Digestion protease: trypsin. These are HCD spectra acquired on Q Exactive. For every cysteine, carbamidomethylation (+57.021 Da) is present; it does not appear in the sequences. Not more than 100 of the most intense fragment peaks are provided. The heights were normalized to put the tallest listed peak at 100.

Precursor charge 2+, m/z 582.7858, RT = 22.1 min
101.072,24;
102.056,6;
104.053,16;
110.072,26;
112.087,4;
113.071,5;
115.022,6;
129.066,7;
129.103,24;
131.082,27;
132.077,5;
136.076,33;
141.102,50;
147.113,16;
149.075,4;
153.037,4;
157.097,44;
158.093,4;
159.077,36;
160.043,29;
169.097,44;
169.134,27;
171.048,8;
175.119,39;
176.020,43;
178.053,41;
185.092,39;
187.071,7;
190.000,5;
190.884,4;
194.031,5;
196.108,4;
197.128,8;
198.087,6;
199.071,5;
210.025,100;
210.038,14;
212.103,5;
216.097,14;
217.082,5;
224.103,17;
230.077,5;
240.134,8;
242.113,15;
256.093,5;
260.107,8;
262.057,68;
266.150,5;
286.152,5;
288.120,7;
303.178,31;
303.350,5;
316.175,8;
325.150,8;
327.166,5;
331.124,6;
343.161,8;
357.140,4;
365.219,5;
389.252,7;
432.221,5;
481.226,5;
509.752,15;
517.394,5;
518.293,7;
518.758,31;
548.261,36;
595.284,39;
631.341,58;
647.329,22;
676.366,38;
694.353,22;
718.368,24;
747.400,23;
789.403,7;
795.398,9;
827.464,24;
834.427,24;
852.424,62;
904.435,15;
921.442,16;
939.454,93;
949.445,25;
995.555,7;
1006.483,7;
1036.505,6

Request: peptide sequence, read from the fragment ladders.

The neutral mass of the precursor (m/z 582.7858, 2+) is 1163.557 Da.

The y series goes from the C-terminus, and its starting value is water plus a proton (19.018):
y1 175.119: +156.101 = R
y2 303.178: +128.059 = Q
y3 432.221: +129.043 = E
y4 595.284: +163.063 = Y
y5 694.353: +99.069 = V
y6 795.398: +101.045 = T
y7 852.424: +57.026 = G
y8 939.454: +87.030 = S
y9 1036.505: +97.051 = P
End of the y ladder to MH+: 128.06 = a gap that fits Q, or A + G (order open)

That gives (128.06 Da)PSGTVYEQR; these steps do not settle the rest.

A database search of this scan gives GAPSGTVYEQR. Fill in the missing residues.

GA accounts for the 128.06 gap (calc. 128.059).
Whole peptide: calculated 1163.557 Da, measured 1163.557.

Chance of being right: 0.99
Annotation: {"a2": 101.072, "Imm-E": 102.056, "Imm-R-NH3": 112.087, "b2": 129.066, "Imm-Y": 136.076, "y1-NH3": 158.093, "y1": 175.119, "internal PSG-H2O": 224.103, "internal PSG": 242.113, "y2-NH3": 286.152, "y2": 303.178, "internal PSGT": 343.161, "y3": 432.221, "y9-H2O++": 509.752, "y9++": 518.758, "y4": 595.284, "y5": 694.353, "y6": 795.398, "y7": 852.424, "y8-H2O": 921.442, "y8": 939.454, "y9": 1036.505}
Another precursor seems to contribute: TGGDSASAELTR [z=2] - b2 159.077, b3 216.097, b4 331.124, y3 389.252, y4 518.293, y6 676.366, y7 747.400, y8 834.427, y10 1006.483